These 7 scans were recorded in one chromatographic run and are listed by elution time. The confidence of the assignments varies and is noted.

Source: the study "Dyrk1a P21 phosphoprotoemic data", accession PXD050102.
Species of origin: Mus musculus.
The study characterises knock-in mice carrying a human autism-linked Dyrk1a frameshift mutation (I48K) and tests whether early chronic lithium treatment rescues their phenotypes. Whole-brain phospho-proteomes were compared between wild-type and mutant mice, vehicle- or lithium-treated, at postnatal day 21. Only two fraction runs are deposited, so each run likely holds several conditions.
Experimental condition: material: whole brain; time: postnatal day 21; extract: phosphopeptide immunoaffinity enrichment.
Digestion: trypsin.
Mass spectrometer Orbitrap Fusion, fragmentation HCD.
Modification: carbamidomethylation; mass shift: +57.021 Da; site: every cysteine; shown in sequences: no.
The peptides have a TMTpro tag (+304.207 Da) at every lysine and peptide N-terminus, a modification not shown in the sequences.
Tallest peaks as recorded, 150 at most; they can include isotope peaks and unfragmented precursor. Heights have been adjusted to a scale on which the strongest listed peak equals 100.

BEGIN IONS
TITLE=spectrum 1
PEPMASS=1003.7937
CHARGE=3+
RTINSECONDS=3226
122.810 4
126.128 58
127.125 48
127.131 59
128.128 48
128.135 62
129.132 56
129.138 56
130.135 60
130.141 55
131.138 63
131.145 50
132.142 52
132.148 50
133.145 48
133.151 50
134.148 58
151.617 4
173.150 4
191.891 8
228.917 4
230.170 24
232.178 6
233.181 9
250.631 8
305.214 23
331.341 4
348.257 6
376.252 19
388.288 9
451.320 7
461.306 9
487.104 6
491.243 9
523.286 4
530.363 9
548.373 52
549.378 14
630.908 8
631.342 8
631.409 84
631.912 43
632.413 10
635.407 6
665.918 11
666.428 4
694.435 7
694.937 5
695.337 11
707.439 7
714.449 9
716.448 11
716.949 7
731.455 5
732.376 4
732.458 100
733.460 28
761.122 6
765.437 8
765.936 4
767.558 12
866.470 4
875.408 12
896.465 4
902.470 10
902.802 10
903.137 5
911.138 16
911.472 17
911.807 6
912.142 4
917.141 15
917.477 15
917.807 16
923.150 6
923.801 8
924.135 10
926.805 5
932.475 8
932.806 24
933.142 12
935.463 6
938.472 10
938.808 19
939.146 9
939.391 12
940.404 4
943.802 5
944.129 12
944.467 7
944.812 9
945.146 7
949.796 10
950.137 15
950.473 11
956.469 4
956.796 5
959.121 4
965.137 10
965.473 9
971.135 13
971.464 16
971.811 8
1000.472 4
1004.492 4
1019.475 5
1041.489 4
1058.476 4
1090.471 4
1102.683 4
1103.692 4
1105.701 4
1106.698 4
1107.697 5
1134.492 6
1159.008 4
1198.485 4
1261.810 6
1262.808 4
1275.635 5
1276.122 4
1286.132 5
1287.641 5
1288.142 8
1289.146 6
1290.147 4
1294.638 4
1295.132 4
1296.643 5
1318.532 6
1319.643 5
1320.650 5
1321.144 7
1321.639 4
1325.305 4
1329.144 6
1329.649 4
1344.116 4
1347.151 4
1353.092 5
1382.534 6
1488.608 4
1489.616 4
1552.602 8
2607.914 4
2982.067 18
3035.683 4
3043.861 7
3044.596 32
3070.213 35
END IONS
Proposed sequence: AM(ox)GDEDSGDS(ph)DTS(ph)PKPSPK
ID confidence: moderate
Competing matches: AM(ox)GDEDS(ph)GDSDTS(ph)PKPSPK - very weak
Positional isomers that this scan does not fully resolve.
Peak identities (first sequence):
| m/z | ion |
|---|---|
| 451.32 | y1 |
| 548.37 | y2 |
| 635.41 | y3 |
| 732.46 | y4 |
| 1261.81 | y6 |
| 631.41 | y6(2+) |
| 765.44 | y8(2+) |
| 376.25 | b1 |
| 523.29 | b2 |
| 695.34 | b4 |
| 1198.49 | b9 |
| 530.36 | y2-18 |
| 714.45 | y4-18 |
| 665.92 | y7-98(2+) |
| 716.45 | y8-98(2+) |
| 631.34 | b4-64 |
| 875.41 | b6-64 |
| 1134.49 | b9-64 |
| 1382.53 | b11-98 |
| 1090.47 | b15-98(2+) |
| 348.26 | a1 |
| 971.14 | prec-98(3+) |
| 305.21 | intact tag |
| 126.13 | reporter ion |
| 127.13 | reporter ion |
| 127.13 | reporter ion |
| 128.13 | reporter ion |
| 128.14 | reporter ion |
| 129.13 | reporter ion |
| 129.14 | reporter ion |
| 130.14 | reporter ion |
| 130.14 | reporter ion |
| 131.14 | reporter ion |
| 131.15 | reporter ion |
| 132.14 | reporter ion |
| 132.15 | reporter ion |
| 133.15 | reporter ion |
| 133.15 | reporter ion |
| 134.15 | reporter ion |
| 549.38 | y2 13C |
| 631.91 | y6(2+) 13C |
| 632.41 | y6(2+) 13C2 |
| 716.95 | y8-98(2+) 13C |
| 733.46 | y4 13C |
| 765.94 | y8(2+) 13C |
| 971.46 | prec-98(3+) 13C |
| 1262.81 | y6 13C |

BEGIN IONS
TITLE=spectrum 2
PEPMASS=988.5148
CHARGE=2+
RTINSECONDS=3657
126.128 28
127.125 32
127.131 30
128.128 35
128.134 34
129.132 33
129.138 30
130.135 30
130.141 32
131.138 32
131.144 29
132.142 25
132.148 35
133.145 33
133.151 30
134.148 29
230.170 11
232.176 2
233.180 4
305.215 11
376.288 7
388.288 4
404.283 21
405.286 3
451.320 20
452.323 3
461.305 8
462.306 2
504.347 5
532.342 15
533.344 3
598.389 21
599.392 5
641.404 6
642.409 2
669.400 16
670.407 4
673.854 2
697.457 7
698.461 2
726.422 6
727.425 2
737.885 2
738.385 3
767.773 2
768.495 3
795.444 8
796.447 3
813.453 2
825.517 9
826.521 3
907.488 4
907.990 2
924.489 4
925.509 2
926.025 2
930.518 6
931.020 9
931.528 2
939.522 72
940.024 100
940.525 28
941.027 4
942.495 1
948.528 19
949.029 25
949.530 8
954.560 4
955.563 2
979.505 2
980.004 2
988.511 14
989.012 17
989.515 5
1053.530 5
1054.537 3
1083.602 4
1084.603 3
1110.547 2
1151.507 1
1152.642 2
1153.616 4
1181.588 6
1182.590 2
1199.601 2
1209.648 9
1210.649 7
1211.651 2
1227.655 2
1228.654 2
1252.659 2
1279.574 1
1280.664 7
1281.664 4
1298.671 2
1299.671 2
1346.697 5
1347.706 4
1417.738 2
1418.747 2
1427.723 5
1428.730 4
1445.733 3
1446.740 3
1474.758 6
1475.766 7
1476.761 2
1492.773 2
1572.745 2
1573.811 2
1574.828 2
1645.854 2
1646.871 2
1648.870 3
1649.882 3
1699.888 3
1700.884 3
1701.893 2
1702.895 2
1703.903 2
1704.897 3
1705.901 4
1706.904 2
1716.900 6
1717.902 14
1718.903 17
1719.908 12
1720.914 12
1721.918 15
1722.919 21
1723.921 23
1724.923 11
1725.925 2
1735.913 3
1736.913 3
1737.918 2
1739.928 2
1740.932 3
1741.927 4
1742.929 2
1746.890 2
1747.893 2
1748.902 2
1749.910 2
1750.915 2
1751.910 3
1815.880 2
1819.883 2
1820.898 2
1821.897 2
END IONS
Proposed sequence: VGAHGS(ph)EEGAVFK
ID confidence: very strong
Mods: phosphorylation on S6
Error: +4.5 ppm
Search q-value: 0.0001
Peak identities:
| m/z | ion |
|---|---|
| 451.32 | y1 |
| 598.39 | y2 |
| 697.46 | y3 |
| 768.50 | y4 |
| 825.52 | y5 |
| 954.56 | y6 |
| 1083.60 | y7 |
| 1572.75 | y12 |
| 404.28 | b1 |
| 461.31 | b2 |
| 532.34 | b3 |
| 669.40 | b4 |
| 726.42 | b5 |
| 1151.51 | b8 |
| 1279.57 | b10 |
| 1209.65 | y9-98 |
| 1346.70 | y10-98 |
| 673.85 | y10-98(2+) |
| 1417.74 | y11-98 |
| 1474.76 | y12-98 |
| 737.89 | y12-98(2+) |
| 795.44 | b6-98 |
| 924.49 | b7-98 |
| 1053.53 | b8-98 |
| 1110.55 | b9-98 |
| 1181.59 | b10-98 |
| 1280.66 | b11-98 |
| 1427.72 | b12-98 |
| 376.29 | a1 |
| 504.35 | a3 |
| 641.40 | a4 |
| 939.52 | prec-98(2+) |
| 979.51 | prec-18(2+) |
| 988.51 | prec(2+) |
| 305.22 | intact tag |
| 126.13 | reporter ion |
| 127.13 | reporter ion |
| 127.13 | reporter ion |
| 128.13 | reporter ion |
| 128.13 | reporter ion |
| 129.13 | reporter ion |
| 129.14 | reporter ion |
| 130.14 | reporter ion |
| 130.14 | reporter ion |
| 131.14 | reporter ion |
| 131.14 | reporter ion |
| 132.14 | reporter ion |
| 132.15 | reporter ion |
| 133.15 | reporter ion |
| 133.15 | reporter ion |
| 134.15 | reporter ion |
| 405.29 | b1 13C |
| 452.32 | y1 13C |
| 462.31 | b2 13C |
| 533.34 | b3 13C |
| 599.39 | y2 13C |
| 642.41 | a4 13C |
| 670.41 | b4 13C |
| 698.46 | y3 13C |
| 727.43 | b5 13C |
| 738.39 | y12-98(2+) 13C |
| 796.45 | b6-98 13C |
| 826.52 | y5 13C |
| 940.02 | prec-98(2+) 13C |
| 940.53 | prec-98(2+) 13C2 |
| 941.03 | prec-98(2+) 13C3 |
| 955.56 | y6 13C |
| 980.00 | prec-18(2+) 13C |
| 989.01 | prec(2+) 13C |
| 989.52 | prec(2+) 13C2 |
| 1054.54 | b8-98 13C |
| 1084.60 | y7 13C |
| 1182.59 | b10-98 13C |
| 1210.65 | y9-98 13C |
| 1211.65 | y9-98 13C2 |
| 1281.66 | b11-98 13C |
| 1347.71 | y10-98 13C |
| 1418.75 | y11-98 13C |
| 1428.73 | b12-98 13C |
| 1475.77 | y12-98 13C |
| 1476.76 | y12-98 13C2 |

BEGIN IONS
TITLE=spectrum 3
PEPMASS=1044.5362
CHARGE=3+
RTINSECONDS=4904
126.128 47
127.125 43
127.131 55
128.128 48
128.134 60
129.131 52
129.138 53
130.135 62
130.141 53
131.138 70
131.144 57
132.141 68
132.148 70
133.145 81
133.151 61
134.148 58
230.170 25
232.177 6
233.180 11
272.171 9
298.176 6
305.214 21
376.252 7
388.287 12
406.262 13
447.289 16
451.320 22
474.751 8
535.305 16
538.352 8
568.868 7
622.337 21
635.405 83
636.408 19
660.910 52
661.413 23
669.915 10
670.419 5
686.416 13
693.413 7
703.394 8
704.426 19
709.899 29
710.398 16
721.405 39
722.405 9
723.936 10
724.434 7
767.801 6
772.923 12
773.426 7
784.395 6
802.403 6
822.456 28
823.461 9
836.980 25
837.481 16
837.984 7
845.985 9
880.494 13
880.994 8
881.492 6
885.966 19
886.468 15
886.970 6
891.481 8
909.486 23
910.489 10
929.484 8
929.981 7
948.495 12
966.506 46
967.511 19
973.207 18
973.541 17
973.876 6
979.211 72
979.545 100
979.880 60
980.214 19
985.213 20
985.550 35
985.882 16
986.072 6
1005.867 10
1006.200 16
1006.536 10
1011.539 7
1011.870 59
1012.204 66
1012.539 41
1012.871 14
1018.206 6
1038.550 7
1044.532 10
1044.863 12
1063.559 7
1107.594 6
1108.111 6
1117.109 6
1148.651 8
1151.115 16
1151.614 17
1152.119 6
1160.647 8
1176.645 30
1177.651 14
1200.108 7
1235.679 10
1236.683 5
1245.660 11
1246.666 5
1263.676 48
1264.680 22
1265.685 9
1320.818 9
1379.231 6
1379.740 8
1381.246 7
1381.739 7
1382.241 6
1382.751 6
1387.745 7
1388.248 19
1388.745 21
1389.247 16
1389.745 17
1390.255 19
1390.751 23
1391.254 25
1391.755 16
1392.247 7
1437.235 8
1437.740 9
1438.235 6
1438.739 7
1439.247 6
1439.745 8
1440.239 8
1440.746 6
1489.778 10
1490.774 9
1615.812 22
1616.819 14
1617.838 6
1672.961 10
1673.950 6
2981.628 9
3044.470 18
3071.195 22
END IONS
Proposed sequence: TESVTSGPLSPEGS(ph)PSKS(ph)PSK
ID confidence: very strong
Mods: phosphorylation on S14 and phosphorylation on S18
Error: +6.7 ppm
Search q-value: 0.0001
Peak identities:
| m/z | ion |
|---|---|
| 451.32 | y1 |
| 538.35 | y2 |
| 635.41 | y3 |
| 802.40 | y4 |
| 709.90 | y7(2+) |
| 406.26 | b1 |
| 535.31 | b2 |
| 622.34 | b3 |
| 721.41 | b4 |
| 822.46 | b5 |
| 909.49 | b6 |
| 966.51 | b7 |
| 1063.56 | b8 |
| 1176.65 | b9 |
| 1263.68 | b10 |
| 1489.78 | b12 |
| 704.43 | y4-98 |
| 784.40 | y4-18 |
| 568.87 | y5-98(2+) |
| 1320.82 | y7-98 |
| 660.91 | y7-98(2+) |
| 772.92 | y9-98(2+) |
| 885.97 | y11-98(2+) |
| 929.48 | y12-98(2+) |
| 703.39 | b4-18 |
| 891.48 | b6-18 |
| 948.50 | b7-18 |
| 1245.66 | b10-18 |
| 1615.81 | b14-98 |
| 1200.11 | b18-98(2+) |
| 693.41 | a4 |
| 881.49 | a6 |
| 1148.65 | a9 |
| 1235.68 | a10 |
| 1011.87 | prec-98(3+) |
| 1044.53 | prec(3+) |
| 298.18 | internal PLS |
| 305.21 | intact tag |
| 126.13 | reporter ion |
| 127.13 | reporter ion |
| 127.13 | reporter ion |
| 128.13 | reporter ion |
| 128.13 | reporter ion |
| 129.13 | reporter ion |
| 129.14 | reporter ion |
| 130.14 | reporter ion |
| 130.14 | reporter ion |
| 131.14 | reporter ion |
| 131.14 | reporter ion |
| 132.14 | reporter ion |
| 132.15 | reporter ion |
| 133.15 | reporter ion |
| 133.15 | reporter ion |
| 134.15 | reporter ion |
| 636.41 | y3 13C |
| 661.41 | y7-98(2+) 13C |
| 710.40 | y7(2+) 13C |
| 722.41 | b4 13C |
| 773.43 | y9-98(2+) 13C |
| 823.46 | b5 13C |
| 886.47 | y11-98(2+) 13C |
| 886.97 | y11-98(2+) 13C2 |
| 910.49 | b6 13C |
| 929.98 | y12-98(2+) 13C |
| 967.51 | b7 13C |
| 1012.20 | prec-98(3+) 13C |
| 1012.54 | prec-98(3+) 13C2 |
| 1012.87 | prec-98(3+) 13C3 |
| 1044.86 | prec(3+) 13C |
| 1177.65 | b9 13C |
| 1236.68 | a10 13C |
| 1246.67 | b10-18 13C |
| 1264.68 | b10 13C |
| 1265.69 | b10 13C2 |
| 1490.77 | b12 13C |
| 1616.82 | b14-98 13C |

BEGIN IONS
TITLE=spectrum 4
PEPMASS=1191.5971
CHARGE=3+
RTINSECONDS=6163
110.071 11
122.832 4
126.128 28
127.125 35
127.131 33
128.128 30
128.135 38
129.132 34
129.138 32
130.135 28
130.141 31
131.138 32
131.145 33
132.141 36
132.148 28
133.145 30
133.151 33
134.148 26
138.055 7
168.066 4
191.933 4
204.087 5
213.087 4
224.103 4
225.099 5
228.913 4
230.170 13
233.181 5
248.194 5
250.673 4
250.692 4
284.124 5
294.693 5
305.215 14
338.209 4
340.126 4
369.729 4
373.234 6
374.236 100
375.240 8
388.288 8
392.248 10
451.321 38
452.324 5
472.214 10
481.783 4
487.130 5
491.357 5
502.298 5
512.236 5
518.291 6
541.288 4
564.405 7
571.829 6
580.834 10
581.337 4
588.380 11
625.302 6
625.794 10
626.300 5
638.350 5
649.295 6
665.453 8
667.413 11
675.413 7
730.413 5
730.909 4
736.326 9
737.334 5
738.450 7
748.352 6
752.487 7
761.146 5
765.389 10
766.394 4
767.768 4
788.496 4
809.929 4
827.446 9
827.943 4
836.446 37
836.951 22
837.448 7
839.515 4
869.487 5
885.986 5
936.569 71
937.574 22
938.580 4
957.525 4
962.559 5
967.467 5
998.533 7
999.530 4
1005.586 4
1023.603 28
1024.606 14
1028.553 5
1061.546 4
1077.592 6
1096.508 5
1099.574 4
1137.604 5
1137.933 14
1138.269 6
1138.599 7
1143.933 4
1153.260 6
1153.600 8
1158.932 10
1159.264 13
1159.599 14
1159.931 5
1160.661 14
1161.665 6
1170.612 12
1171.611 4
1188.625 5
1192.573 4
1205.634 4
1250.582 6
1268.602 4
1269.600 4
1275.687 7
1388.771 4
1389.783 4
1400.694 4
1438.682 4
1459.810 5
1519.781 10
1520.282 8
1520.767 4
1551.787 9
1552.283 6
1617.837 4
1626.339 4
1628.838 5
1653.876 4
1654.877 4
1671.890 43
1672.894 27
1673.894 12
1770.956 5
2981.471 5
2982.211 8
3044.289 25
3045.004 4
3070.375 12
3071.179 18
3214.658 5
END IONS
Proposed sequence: S(ph)PPVAMETASTGM(ox)AAVPDALDHSPSSTLK
ID confidence: very strong
Mods: phosphorylation on S1 and oxidation on M13
Error: +7.2 ppm
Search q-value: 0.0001
Peak identities:
| m/z | ion |
|---|---|
| 451.32 | y1 |
| 564.41 | y2 |
| 665.45 | y3 |
| 752.49 | y4 |
| 839.52 | y5 |
| 936.57 | y6 |
| 1023.60 | y7 |
| 1160.66 | y8 |
| 580.83 | y8(2+) |
| 1275.69 | y9 |
| 638.35 | y9(2+) |
| 1388.77 | y10 |
| 1459.81 | y11 |
| 730.41 | y11(2+) |
| 1671.89 | y13 |
| 836.45 | y13(2+) |
| 1770.96 | y14 |
| 885.99 | y14(2+) |
| 472.21 | b1 |
| 765.39 | b4 |
| 967.47 | b6 |
| 1096.51 | b7 |
| 1268.60 | b9 |
| 1005.59 | y7-18 |
| 571.83 | y8-18(2+) |
| 1653.88 | y13-18 |
| 827.45 | y13-18(2+) |
| 667.41 | b4-98 |
| 738.45 | b5-98 |
| 869.49 | b6-98 |
| 998.53 | b7-98 |
| 1099.57 | b8-98 |
| 1170.61 | b9-98 |
| 1250.58 | b9-18 |
| 1158.93 | prec-98(3+) |
| 213.09 | internal PD |
| 225.10 | internal HS |
| 284.12 | internal PDA |
| 340.13 | internal DHS |
| 512.24 | internal PDALD |
| 625.30 | internal PPVAME |
| 649.30 | internal PDALDH |
| 110.07 | imm. H |
| 305.22 | intact tag |
| 126.13 | reporter ion |
| 127.13 | reporter ion |
| 127.13 | reporter ion |
| 128.13 | reporter ion |
| 128.14 | reporter ion |
| 129.13 | reporter ion |
| 129.14 | reporter ion |
| 130.14 | reporter ion |
| 130.14 | reporter ion |
| 131.14 | reporter ion |
| 131.15 | reporter ion |
| 132.14 | reporter ion |
| 132.15 | reporter ion |
| 133.15 | reporter ion |
| 133.15 | reporter ion |
| 134.15 | reporter ion |
| 452.32 | y1 13C |
| 581.34 | y8(2+) 13C |
| 730.91 | y11(2+) 13C |
| 766.39 | b4 13C |
| 827.94 | y13-18(2+) 13C |
| 836.95 | y13(2+) 13C |
| 837.45 | y13(2+) 13C2 |
| 937.57 | y6 13C |
| 938.58 | y6 13C2 |
| 999.53 | b7-98 13C |
| 1024.61 | y7 13C |
| 1159.26 | prec-98(3+) 13C |
| 1159.60 | prec-98(3+) 13C2 |
| 1159.93 | prec-98(3+) 13C3 |
| 1161.67 | y8 13C |
| 1171.61 | b9-98 13C |
| 1269.60 | b9 13C |
| 1389.78 | y10 13C |
| 1654.88 | y13-18 13C |
| 1672.89 | y13 13C |
| 1673.89 | y13 13C2 |

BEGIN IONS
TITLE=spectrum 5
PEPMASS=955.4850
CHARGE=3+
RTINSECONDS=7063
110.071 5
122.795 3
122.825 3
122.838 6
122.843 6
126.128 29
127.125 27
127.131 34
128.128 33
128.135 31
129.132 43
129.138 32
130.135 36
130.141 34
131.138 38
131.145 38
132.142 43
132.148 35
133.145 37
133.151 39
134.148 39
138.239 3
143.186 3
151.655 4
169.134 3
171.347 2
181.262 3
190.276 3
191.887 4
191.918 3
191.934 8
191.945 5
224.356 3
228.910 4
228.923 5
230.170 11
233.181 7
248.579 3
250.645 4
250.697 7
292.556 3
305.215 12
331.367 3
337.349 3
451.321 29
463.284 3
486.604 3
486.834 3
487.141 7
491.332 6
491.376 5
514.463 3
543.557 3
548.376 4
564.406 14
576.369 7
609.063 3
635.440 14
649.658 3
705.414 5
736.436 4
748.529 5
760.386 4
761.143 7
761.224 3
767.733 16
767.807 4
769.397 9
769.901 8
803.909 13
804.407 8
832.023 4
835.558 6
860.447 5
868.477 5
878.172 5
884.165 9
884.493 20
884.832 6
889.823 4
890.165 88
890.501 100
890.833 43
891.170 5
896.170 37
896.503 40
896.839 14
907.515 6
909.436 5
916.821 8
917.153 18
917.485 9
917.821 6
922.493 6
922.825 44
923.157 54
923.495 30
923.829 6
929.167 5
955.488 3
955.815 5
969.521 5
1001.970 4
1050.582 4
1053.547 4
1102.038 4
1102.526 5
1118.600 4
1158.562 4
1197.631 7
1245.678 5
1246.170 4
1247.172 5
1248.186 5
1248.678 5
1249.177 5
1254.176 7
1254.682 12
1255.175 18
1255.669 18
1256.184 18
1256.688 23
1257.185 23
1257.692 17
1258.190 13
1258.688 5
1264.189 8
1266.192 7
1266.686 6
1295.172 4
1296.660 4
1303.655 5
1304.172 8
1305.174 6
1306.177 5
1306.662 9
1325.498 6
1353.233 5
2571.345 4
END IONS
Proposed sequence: GTIEYTVES(ph)RDS(ph)LNSIALK
ID confidence: very strong
Mods: phosphorylation on S9 and phosphorylation on S12
Error: +2.3 ppm
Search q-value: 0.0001
Peak identities:
| m/z | ion |
|---|---|
| 451.32 | y1 |
| 564.41 | y2 |
| 635.44 | y3 |
| 748.53 | y4 |
| 835.56 | y5 |
| 463.28 | b2 |
| 576.37 | b3 |
| 705.41 | b4 |
| 868.48 | b5 |
| 969.52 | b6 |
| 1197.63 | b8 |
| 1050.58 | b7-18 |
| 769.40 | b11-98(2+) |
| 909.44 | b13-98(2+) |
| 1102.04 | b17-98(2+) |
| 548.38 | a3 |
| 922.83 | prec-98(3+) |
| 955.49 | prec(3+) |
| 305.22 | intact tag |
| 126.13 | reporter ion |
| 127.13 | reporter ion |
| 127.13 | reporter ion |
| 128.13 | reporter ion |
| 128.14 | reporter ion |
| 129.13 | reporter ion |
| 129.14 | reporter ion |
| 130.14 | reporter ion |
| 130.14 | reporter ion |
| 131.14 | reporter ion |
| 131.15 | reporter ion |
| 132.14 | reporter ion |
| 132.15 | reporter ion |
| 133.15 | reporter ion |
| 133.15 | reporter ion |
| 134.15 | reporter ion |
| 769.90 | b11-98(2+) 13C |
| 923.16 | prec-98(3+) 13C |
| 923.50 | prec-98(3+) 13C2 |
| 923.83 | prec-98(3+) 13C3 |
| 955.82 | prec(3+) 13C |

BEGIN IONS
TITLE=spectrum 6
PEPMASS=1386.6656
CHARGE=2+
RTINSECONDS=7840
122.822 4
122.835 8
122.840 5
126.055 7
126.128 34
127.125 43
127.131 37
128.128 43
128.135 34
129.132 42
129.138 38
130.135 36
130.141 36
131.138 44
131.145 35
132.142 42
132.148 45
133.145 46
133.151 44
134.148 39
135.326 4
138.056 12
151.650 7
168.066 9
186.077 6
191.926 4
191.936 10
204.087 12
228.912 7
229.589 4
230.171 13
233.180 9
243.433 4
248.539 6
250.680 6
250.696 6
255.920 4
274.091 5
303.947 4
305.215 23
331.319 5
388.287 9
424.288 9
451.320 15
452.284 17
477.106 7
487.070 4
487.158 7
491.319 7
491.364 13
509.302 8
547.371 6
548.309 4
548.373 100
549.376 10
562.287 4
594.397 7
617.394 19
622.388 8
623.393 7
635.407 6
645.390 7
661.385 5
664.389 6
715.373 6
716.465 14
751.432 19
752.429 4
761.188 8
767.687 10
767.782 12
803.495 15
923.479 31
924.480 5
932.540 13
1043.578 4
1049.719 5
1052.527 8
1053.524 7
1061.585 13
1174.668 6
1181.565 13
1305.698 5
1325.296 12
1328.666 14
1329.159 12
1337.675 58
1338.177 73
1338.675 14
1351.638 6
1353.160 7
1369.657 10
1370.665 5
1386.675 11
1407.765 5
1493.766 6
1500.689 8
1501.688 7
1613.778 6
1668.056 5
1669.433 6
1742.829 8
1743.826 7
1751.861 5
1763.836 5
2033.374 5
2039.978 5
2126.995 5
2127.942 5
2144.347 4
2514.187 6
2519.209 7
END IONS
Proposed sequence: FGLEGDEESTMLEESVS(ph)PK
ID confidence: very strong
Mods: phosphorylation on S17
Error: +2.1 ppm
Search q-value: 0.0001
Peak identities:
| m/z | ion |
|---|---|
| 451.32 | y1 |
| 548.37 | y2 |
| 715.37 | y3 |
| 452.28 | b1 |
| 509.30 | b2 |
| 622.39 | b3 |
| 751.43 | b4 |
| 923.48 | b6 |
| 1052.53 | b7 |
| 1181.57 | b8 |
| 1369.66 | b10 |
| 1500.69 | b11 |
| 1613.78 | b12 |
| 1742.83 | b13 |
| 617.39 | y3-98 |
| 716.47 | y4-98 |
| 803.50 | y5-98 |
| 932.54 | y6-98 |
| 1061.59 | y7-98 |
| 1174.67 | y8-98 |
| 1305.70 | y9-98 |
| 1751.86 | y13-98 |
| 1351.64 | b10-18 |
| 2127.00 | b17-98 |
| 424.29 | a1 |
| 594.40 | a3 |
| 1337.68 | prec-98(2+) |
| 305.22 | intact tag |
| 126.13 | reporter ion |
| 127.13 | reporter ion |
| 127.13 | reporter ion |
| 128.13 | reporter ion |
| 128.14 | reporter ion |
| 129.13 | reporter ion |
| 129.14 | reporter ion |
| 130.14 | reporter ion |
| 130.14 | reporter ion |
| 131.14 | reporter ion |
| 131.15 | reporter ion |
| 132.14 | reporter ion |
| 132.15 | reporter ion |
| 133.15 | reporter ion |
| 133.15 | reporter ion |
| 134.15 | reporter ion |
| 549.38 | y2 13C |
| 752.43 | b4 13C |
| 924.48 | b6 13C |
| 1053.52 | b7 13C |
| 1338.18 | prec-98(2+) 13C |
| 1338.68 | prec-98(2+) 13C2 |
| 1370.67 | b10 13C |
| 1501.69 | b11 13C |
| 1743.83 | b13 13C |

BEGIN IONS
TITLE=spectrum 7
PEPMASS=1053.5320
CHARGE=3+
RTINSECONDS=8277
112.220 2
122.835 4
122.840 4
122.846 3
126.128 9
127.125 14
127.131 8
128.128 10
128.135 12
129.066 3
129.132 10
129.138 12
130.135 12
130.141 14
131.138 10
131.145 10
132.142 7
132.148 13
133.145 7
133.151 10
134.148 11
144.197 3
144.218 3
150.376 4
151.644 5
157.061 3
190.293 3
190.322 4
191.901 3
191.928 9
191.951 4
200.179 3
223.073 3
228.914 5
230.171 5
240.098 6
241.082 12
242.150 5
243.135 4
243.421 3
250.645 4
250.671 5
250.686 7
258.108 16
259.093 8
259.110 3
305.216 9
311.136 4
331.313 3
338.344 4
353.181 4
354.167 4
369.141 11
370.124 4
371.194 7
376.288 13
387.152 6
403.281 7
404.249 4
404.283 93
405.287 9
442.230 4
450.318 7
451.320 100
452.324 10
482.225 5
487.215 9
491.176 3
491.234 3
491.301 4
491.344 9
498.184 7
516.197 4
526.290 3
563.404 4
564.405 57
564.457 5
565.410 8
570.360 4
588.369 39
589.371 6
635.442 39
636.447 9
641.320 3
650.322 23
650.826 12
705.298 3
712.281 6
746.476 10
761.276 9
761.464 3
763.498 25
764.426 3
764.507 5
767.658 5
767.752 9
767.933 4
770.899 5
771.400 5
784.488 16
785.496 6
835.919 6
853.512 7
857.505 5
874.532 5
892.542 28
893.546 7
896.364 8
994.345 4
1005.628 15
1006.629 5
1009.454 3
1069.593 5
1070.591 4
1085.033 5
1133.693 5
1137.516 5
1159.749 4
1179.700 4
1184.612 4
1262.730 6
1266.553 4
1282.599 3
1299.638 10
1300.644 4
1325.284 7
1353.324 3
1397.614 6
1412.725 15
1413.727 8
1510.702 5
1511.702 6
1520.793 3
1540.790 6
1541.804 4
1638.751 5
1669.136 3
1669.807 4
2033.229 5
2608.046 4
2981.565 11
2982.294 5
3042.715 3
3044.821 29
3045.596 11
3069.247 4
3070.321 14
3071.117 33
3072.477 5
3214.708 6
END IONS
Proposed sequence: VPSPVS(ph)SEDDLQEEEQLEQAIK
ID confidence: moderate
Competing matches: VPSPVSS(ph)EDDLQEEEQLEQAIK - very weak
Positional isomers that this scan does not fully resolve.
Peak identities (first sequence):
| m/z | ion |
|---|---|
| 451.32 | y1 |
| 564.41 | y2 |
| 635.44 | y3 |
| 763.50 | y4 |
| 892.54 | y5 |
| 1005.63 | y6 |
| 1133.69 | y7 |
| 1262.73 | y8 |
| 404.28 | b1 |
| 588.37 | b3 |
| 784.49 | b5 |
| 1282.60 | b9 |
| 1397.61 | b10 |
| 1510.70 | b11 |
| 1638.75 | b12 |
| 746.48 | y4-17 |
| 874.53 | y5-18 |
| 570.36 | b3-18 |
| 853.51 | b6-98 |
| 1069.59 | b8-98 |
| 1184.61 | b9-98 |
| 1299.64 | b10-98 |
| 1412.73 | b11-98 |
| 1540.79 | b12-98 |
| 376.29 | a1 |
| 240.10 | internal QE-18 |
| 241.08 | internal EE-18 |
| 242.15 | internal LQ |
| 243.14 | internal LE |
| 258.11 | internal QE |
| 259.09 | internal EE |
| 353.18 | internal LQE-18 |
| 369.14 | internal QEE-18 |
| 371.19 | internal LQE |
| 387.15 | internal QEE |
| 442.23 | internal LEQA |
| 516.20 | internal QEEE |
| 305.22 | intact tag |
| 126.13 | reporter ion |
| 127.13 | reporter ion |
| 127.13 | reporter ion |
| 128.13 | reporter ion |
| 128.14 | reporter ion |
| 129.13 | reporter ion |
| 129.14 | reporter ion |
| 130.14 | reporter ion |
| 130.14 | reporter ion |
| 131.14 | reporter ion |
| 131.15 | reporter ion |
| 132.14 | reporter ion |
| 132.15 | reporter ion |
| 133.15 | reporter ion |
| 133.15 | reporter ion |
| 134.15 | reporter ion |
| 259.11 | internal QE 13C |
| 405.29 | b1 13C |
| 452.32 | y1 13C |
| 565.41 | y2 13C |
| 589.37 | b3 13C |
| 636.45 | y3 13C |
| 764.51 | y4 13C |
| 785.50 | b5 13C |
| 893.55 | y5 13C |
| 1006.63 | y6 13C |
| 1070.59 | b8-98 13C |
| 1300.64 | b10-98 13C |
| 1413.73 | b11-98 13C |
| 1511.70 | b11 13C |
| 1541.80 | b12-98 13C |